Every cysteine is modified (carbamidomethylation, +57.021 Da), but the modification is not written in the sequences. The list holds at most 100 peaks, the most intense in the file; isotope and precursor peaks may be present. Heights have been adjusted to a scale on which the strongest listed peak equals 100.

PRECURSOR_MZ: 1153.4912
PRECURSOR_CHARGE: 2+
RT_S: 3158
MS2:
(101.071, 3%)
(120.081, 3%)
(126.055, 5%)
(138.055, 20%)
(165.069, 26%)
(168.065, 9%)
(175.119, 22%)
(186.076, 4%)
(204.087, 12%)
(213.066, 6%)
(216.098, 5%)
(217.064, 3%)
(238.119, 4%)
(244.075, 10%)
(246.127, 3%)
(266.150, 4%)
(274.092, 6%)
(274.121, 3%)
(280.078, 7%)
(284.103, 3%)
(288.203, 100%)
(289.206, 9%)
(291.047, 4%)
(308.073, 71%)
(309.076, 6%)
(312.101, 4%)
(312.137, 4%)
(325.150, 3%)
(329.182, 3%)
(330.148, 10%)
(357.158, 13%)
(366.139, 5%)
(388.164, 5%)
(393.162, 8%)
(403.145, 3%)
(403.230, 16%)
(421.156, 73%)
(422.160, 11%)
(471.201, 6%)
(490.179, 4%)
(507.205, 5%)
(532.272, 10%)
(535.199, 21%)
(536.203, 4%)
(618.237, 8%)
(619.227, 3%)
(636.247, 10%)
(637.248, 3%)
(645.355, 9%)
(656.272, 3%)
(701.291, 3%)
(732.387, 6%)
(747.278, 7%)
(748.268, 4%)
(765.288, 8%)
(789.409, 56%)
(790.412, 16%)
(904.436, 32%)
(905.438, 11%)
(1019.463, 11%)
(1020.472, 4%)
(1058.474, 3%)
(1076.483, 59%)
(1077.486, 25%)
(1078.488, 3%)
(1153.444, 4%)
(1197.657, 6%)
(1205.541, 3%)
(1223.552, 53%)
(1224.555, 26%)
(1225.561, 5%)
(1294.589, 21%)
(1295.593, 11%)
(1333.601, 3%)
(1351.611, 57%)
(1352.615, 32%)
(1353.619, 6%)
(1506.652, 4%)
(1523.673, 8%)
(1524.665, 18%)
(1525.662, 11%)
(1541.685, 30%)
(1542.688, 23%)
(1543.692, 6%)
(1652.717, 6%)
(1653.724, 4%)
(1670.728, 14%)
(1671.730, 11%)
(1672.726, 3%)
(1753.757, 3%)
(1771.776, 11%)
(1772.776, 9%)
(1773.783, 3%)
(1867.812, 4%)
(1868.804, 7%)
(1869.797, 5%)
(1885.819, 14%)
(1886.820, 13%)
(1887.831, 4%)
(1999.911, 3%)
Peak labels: 120.081 = F immonium, 175.119 = y1, 216.098 = internal-NT, 244.075 = b2-CH4SO, 246.127 = internal-CI-CO, 274.121 = internal-CI, 280.078 = a2, 288.203 = y2, 289.206 = y2 M+1, 308.073 = b2, 309.076 = b2 M+1, 329.182 = internal-INT, 357.158 = b3-CH4SO, 388.164 = internal-CIN, 393.162 = a3, 403.145 = b3-H2O, 403.230 = y3, 421.156 = b3, 422.160 = b3 M+1, 471.201 = b4-CH4SO, 507.205 = a4, 532.272 = y4, 535.199 = b4, 536.203 = b4 M+1, 618.237 = b5-H2O, 619.227 = b5-NH3, 636.247 = b5, 637.248 = b5 M+1, 645.355 = y5, 701.291 = b6-CH4SO, 732.387 = y6, 747.278 = b6-H2O, 748.268 = b6-NH3, 765.288 = b6, 789.409 = y7, 790.412 = y7 M+1, 904.436 = y8, 905.438 = y8 M+1, 1019.463 = y9, 1020.472 = y9 M+1, 1058.474 = y10-H2O, 1076.483 = y10, 1077.486 = y10 M+1, 1078.488 = y10 M+2, 1205.541 = y11-H2O, 1223.552 = y11, 1224.555 = y11 M+1, 1225.561 = y11 M+2, 1294.589 = y12, 1295.593 = y12 M+1, 1333.601 = y13-H2O, 1351.611 = y13, 1352.615 = y13 M+1, 1353.619 = y13 M+2, 1523.673 = y14-H2O, 1524.665 = y14-NH3, 1525.662 = y14-NH3 M+1, 1541.685 = y14, 1542.688 = y14 M+1, 1543.692 = y14 M+2, 1652.717 = y15-H2O, 1653.724 = y15-H2O M+1, 1670.728 = y15, 1671.730 = y15 M+1, 1672.726 = y15 M+2, 1753.757 = y16-H2O, 1771.776 = y16, 1772.776 = y16 M+1, 1773.783 = y16 M+2, 1867.812 = y17-H2O, 1868.804 = y17-NH3, 1869.797 = y17-NH3 M+1, 1885.819 = y17, 1886.820 = y17 M+1, 1887.831 = y17 M+2
Best candidate: M(ox)CINTEW(kyn)GAFGDDGSLEDIR (90%)
Monoisotopic mass: 2304.9627 Da | Intensity explained: 88% | Protein: Hexokinase-1 (HK1, P19367) | Protein's organism: Homo sapiens | Measured neutral mass: 2304.968 Da

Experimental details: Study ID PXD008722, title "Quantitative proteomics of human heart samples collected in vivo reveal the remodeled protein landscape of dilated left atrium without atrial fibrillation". Sample from Homo sapiens. Proteolysis: trypsin. Tandem mass spectra were obtained on Q Exactive by means of HCD fragmentation.